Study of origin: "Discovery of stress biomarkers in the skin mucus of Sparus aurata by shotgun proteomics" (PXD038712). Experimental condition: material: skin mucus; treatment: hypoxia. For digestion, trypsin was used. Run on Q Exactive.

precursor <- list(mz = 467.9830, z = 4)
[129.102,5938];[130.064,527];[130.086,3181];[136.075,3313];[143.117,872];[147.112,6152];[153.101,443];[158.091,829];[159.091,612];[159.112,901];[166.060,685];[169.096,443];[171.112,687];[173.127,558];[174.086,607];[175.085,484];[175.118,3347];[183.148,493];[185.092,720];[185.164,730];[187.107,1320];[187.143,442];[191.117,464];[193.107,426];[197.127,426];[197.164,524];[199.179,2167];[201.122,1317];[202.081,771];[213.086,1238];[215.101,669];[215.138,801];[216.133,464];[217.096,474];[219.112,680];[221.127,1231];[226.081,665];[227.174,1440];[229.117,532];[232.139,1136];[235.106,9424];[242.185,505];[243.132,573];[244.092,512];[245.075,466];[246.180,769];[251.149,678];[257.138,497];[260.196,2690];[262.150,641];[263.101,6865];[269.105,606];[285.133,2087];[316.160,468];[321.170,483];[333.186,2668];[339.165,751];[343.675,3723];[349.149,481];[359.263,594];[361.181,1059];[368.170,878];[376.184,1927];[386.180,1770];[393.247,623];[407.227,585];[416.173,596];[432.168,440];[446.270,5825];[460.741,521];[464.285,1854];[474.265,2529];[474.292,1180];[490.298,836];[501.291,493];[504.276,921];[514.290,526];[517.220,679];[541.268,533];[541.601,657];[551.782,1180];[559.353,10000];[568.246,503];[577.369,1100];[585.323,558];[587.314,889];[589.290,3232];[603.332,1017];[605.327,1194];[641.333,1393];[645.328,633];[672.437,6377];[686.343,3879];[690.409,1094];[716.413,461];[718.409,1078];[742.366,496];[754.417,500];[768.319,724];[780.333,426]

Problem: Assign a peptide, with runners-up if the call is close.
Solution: TFHMYSKEELEDVIK
Confidence in the match: very high
Could also be: none found

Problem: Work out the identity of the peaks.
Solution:
y1 147.112
y1-18 129.102
Imm-Y 136.075
y1-17 130.086
y2 260.196
b3 386.180
a2 221.127
y4 474.292
y5 603.332
b3-18 368.170
b4 517.220
y3 359.263
y5-18 585.323
b9-18^2 568.246
y12^2 742.366
y6 716.413
Looks chimeric with: KIEFSLPDLEGR (3+, m/z 468.59): y1 175.118, y2 232.139, b2 242.185, y3 361.181, y4 474.265, y5 589.290, b5 605.327, y6 686.343, b6 718.409